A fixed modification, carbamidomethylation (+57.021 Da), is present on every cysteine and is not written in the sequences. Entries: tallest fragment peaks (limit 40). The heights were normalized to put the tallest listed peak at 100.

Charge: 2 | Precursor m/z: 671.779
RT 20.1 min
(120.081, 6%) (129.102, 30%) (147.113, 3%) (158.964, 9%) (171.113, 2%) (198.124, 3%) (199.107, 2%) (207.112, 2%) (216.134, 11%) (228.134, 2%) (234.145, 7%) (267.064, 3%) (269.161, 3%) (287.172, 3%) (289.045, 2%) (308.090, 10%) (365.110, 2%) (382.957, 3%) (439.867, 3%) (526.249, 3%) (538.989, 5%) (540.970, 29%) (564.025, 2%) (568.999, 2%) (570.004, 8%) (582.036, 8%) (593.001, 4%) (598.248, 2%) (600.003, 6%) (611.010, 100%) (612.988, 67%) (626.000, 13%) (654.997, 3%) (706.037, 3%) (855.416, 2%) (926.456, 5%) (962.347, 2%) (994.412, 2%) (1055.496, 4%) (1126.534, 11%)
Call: FSNSSSSNEFSK, carrying a sodium ion in place of a proton (+21.982 Da) at an undetermined site
Confidence: 0.40
Neutral mass: 1341.543 Da
Peak assignments: imm. F 120.081, y1-H2O 129.102, y1 147.113, a2 207.112, y2-H2O 216.134, y2 234.145, y11++ 598.248, b9 962.347, y9 994.412

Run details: Sampled organism(s): Mus musculus. The sample: strain: N2a; material: cell lysate; treatment: IgG control pull-down; medium: DMEM with 10% fetal bovine serum; extract: co-immunoprecipitation, in-gel trypsin digest. Proteolysis: trypsin. For these measurements the instrument was Q Exactive and fragmentation was done by HCD.